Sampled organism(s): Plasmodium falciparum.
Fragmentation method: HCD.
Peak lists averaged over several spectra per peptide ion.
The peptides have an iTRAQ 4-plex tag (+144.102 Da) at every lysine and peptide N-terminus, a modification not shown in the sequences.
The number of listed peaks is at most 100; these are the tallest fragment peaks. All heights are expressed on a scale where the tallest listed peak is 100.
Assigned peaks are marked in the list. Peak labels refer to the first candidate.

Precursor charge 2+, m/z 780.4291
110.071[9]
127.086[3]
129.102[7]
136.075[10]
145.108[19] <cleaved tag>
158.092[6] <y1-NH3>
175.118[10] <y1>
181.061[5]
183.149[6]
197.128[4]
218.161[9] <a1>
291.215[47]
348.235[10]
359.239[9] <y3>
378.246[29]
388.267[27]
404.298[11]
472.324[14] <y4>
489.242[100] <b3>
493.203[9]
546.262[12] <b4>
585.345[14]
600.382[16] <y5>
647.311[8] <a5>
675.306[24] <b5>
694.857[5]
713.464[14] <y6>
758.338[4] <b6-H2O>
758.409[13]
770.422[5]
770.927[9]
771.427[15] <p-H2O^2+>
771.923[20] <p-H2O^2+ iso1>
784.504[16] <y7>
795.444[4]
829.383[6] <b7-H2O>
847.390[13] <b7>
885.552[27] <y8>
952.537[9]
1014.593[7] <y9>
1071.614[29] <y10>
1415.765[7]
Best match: TQDGETALQLAIR (99%)
Monoisotopic mass: 1558.8437 Da
Intensity explained: 61%
Bonds covered: 9 of 12
Order not fixed by the main ion series: T1-D3, A11-I12